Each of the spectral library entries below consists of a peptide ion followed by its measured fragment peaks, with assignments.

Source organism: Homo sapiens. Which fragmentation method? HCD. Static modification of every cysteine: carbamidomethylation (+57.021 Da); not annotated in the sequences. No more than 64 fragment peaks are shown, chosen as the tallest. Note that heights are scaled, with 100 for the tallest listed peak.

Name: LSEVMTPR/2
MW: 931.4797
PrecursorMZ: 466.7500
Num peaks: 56
116.0715 2
120.0810 2
125.1081 14
128.1077 4
129.1024 2
138.0924 2
140.0825 2
145.8585 2
154.0504 2
155.1187 14
157.1087 2 y1-18
158.0932 2 y1-17
173.1297 44 a2
175.1205 25 y1
183.1143 57 b2-18
189.0886 6 int(SE-28)
199.0732 12 int(SE-18)
201.1248 32 b2
211.1108 3 int(EV-18)
212.1414 2
215.0869 2 int(MT-18)
217.0837 15 int(SE)
227.1034 2
229.1194 4 int(EV)
233.0974 4 int(MT)
255.1467 38 y2-17
264.1366 3
272.1740 46 y2
284.1628 4
298.1417 5 int(SEV-18)
312.1580 36 b3-18
316.1532 5 int(SEV)
329.1963 6
330.1686 11 b3
342.1491 4
364.8296 3
373.2224 35 y3
401.2413 3
443.2024 11
460.2378 12
486.2518 23 y4-18
488.0608 3
504.2632 100 y4
506.2595 4
559.3101 10
585.3254 4 y5-18
603.3333 93 y5
659.3460 3
666.6132 3
688.3428 3
714.3651 16 y6-18
732.3766 80 y6
740.0242 4
801.4005 12 y7-18
819.4084 63 y7
829.3921 12
How sure: secure

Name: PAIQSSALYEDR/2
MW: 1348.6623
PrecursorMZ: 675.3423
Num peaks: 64
120.0808 1
131.1181 2
136.0755 4 immonium Y
141.0917 2
141.1023 37 a2
157.1332 6 int(AI-28)
158.0920 1 y1-17
159.1126 4
169.0973 100 b2
175.1191 21 y1
185.1283 1 int(AI)
187.1080 4
216.0983 1 int(QS)
225.1230 1
242.1502 11 int(IQ)
254.1860 2 a3
282.1812 30 b3
282.2104 2
290.1455 12 y2
299.2072 6
300.1924 4
313.1866 2 int(AIQ)
329.1808 1 int(IQS)
357.1406 2
365.2183 1
382.2440 3 a4
392.2304 2 b4-18
410.2397 16 b4
419.1874 7 y3
461.2681 2
470.2244 1
479.2594 1 b5-18
497.2733 2 b5
525.7445 6 y9-18^2
565.2234 1 y4-17
574.3555 1
582.2513 15 y4
582.7800 1 y10-17^2
591.2896 1 y10^2
666.3290 3 parent-18^2
695.3376 14 y5
766.3708 18 y6
834.4915 1
853.2435 2
853.4043 32 y7
855.3987 1
922.4244 5 y8-18
923.4102 2 y8-17
940.4363 89 y8
949.5323 5
1033.4606 2
1050.4810 8 y9-18
1051.4740 25 y9-17
1068.4956 76 y9
1135.6765 1
1146.5439 4
1161.6812 2
1181.5792 40 y10
1183.5992 2
1215.0785 5
1215.5912 11
1235.6028 3
1252.6195 19 y11
1349.6705 4 parent
How sure: secure

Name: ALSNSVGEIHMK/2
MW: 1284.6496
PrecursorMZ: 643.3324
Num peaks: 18
113.0181 5
119.8909 6
147.1128 13 y1
157.1336 79 a2
185.1288 38 b2
185.1648 14
202.0827 18 int(SN)
210.4714 8
223.3785 9
272.1610 12 b3
278.1542 18 y2
415.2129 19 y3
528.2957 16 y4
714.3595 100 y6
784.9510 12
813.4218 60 y7
900.4672 42 y8
1101.5381 46 y10
How sure: secure

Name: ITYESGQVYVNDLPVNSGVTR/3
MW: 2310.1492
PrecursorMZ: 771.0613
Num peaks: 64
136.0764 17 immonium Y
169.1342 7
175.1199 2 y1
187.1449 3 a2
197.1293 6 b2-18
201.1240 1 int(VT)
214.1195 1 int(VN)
215.1396 3 b2
230.0785 5 int(ND)
235.1448 3 int(VY-28)
263.1399 4 int(VY)
293.1137 1 int(YE)
311.1724 2 int(PVN)
329.1473 6 int(VND)
343.1608 3 int(NDL)
360.1916 3 b3-18
372.1875 1 int(SGQV)
415.2316 21 y8^2
432.2585 4 y4
471.7728 2 y9^2
492.2100 7 int(YVND)
507.2462 3 b4
519.2919 6 y5
521.2518 1
534.7679 1
535.2540 1
604.3320 4
632.8328 1
633.3350 19 y6
646.4794 5
646.9802 7
648.2649 1
652.8561 7
664.2933 1
666.2806 1
732.4032 8 y7
747.3430 1
765.3447 3
779.3629 7 b7
812.4360 5 y8-17
813.4268 3
829.4562 100 y8
832.4543 3
860.4144 5 b8-18
861.4060 2 b8-17
863.3939 3
878.4290 18 b8
942.5466 7 y9
1012.5254 6
1023.4731 1 b9-18
1024.4850 2
1041.4904 8 b9
1057.5660 4 y10
1058.5662 4 y10 13C
1110.5862 1
1140.5552 3 b10
1155.5022 1
1171.6134 11 y11
1173.6360 1
1270.6671 3
1369.6345 3 b12
1370.6567 2
1433.7451 1 y13
1434.7311 1
How sure: secure

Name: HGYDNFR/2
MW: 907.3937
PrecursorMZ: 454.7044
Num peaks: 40
110.0719 92 immonium H
120.0813 6 immonium F
136.0760 1 immonium Y
138.0663 4
158.0928 3 y1-17
167.0933 7 a2
169.1339 2
173.0125 1
175.1194 11 y1
191.0228 1
195.0882 25 b2
195.1060 1
199.0586 2
215.0236 1
233.0336 4
239.0894 7
239.1628 2
278.0184 5
295.0160 2
296.0307 2
305.1616 3 y2-17
322.1885 2 y2
340.1408 5 b3-18
358.1518 3 b3
419.2058 3 y3-17
423.7081 2
436.2312 25 y3
445.6994 7 parent-18^2
464.9709 3
465.9576 5
473.1789 7 b4
551.2585 7 y4
587.2168 4 b5
710.3420 2
714.3220 23 y5
734.2876 1 b6
736.3074 2
737.2947 1
754.3244 4 y6-17
771.3434 100 y6
How sure: secure